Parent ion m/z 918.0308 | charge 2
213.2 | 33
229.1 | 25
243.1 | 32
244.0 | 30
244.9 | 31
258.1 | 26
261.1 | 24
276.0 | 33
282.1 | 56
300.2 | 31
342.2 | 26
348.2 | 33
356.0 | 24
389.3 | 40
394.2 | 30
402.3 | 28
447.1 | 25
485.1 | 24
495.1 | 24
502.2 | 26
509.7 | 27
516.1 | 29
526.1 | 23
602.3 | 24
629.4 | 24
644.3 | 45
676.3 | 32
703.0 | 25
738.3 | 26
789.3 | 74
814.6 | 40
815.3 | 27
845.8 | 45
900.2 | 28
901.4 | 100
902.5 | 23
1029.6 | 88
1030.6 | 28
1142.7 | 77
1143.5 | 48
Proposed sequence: VSLFM(+15.99)VLQSGLAALLTR [near certain, 99%]
Modifications: oxidation on M5 | Elemental formula: C83H143N21O23S | Calculated monoisotopic mass: 1834.0386 Da | Explained intensity: 48% | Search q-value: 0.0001 | Protein: Dimodular nonribosomal peptide synthase (dhbF, P45745) | Location: 1295-1311 | Precursor neutral mass: 1834.047 Da | Order not fixed by the main ion series: V1-L3, M5-V6, G10-L11, T16-R17
Fragment matches: 258.1 y_2-H2O | 276.0 y_2 | 282.1 b_3-H2O | 300.2 b_3 | 389.3 y_3 | 447.1 b_4 | 502.2 y_4 | 644.3 y_6 | 814.6 y_8 | 901.4 y_9 | 902.5 y_9 isotope | 1029.6 y_10 | 1030.6 y_10 isotope | 1142.7 y_11 | 1143.5 y_11 isotope

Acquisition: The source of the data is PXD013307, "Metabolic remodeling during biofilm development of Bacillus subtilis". The biological material was derived from Bacillus subtilis subsp. subtilis NCIB 3610 = ATCC 6051 = DSM 10. Digested with trypsin. How were the ions fragmented? By HCD. Fragment masses are of low resolution, good to about 0.5 m/z.